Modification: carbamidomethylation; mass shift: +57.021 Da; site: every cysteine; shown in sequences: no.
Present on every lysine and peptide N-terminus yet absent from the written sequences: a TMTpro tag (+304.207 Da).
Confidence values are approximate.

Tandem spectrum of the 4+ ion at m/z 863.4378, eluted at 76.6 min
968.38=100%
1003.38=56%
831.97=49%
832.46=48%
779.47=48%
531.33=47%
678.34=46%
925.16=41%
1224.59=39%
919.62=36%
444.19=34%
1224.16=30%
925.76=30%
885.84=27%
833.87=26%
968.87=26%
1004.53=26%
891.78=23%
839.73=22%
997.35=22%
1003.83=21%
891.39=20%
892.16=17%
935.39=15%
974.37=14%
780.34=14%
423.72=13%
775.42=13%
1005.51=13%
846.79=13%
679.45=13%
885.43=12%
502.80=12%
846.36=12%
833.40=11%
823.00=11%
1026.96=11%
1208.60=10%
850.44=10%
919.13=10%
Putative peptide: NELNAGTPEKPEYSEFTGVTFSPDGR
Estimated probability: 99%
Elemental formula: C140[13C]14H234N34[15N]4O51
Precursor mass error: -0.4 ppm
Intensity explained: 38%
Bond coverage: 12 of 25
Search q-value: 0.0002
Species: Streptomyces formicae
Observed mass: 3449.722 Da
Fragment assignments: 444.19 is y4, 531.33 is y5, 678.34 is y6, 779.47 is y7, 935.39 is y9, 1224.59 is y19++, 850.44 is y20+++, 968.87 is y24+++, 775.42 is b4, 831.97 is b10++, 1026.96 is b13++, 1208.60 is b16++, 885.43 is b6-H2O, 846.36 is y15++ or b5, 679.45 is y6 iso1, 780.34 is y7 iso1

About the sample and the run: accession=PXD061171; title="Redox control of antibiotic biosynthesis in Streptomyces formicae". The sample was sourced from Streptomyces formicae. Sample conditions: material: whole-cell biomass; medium: SFM agar; time: 5 days growth. Digestion protease: trypsin. The fragmentation method was CID, and the measurements were made on Orbitrap Eclipse. Fragment tolerance: 0.5 m/z.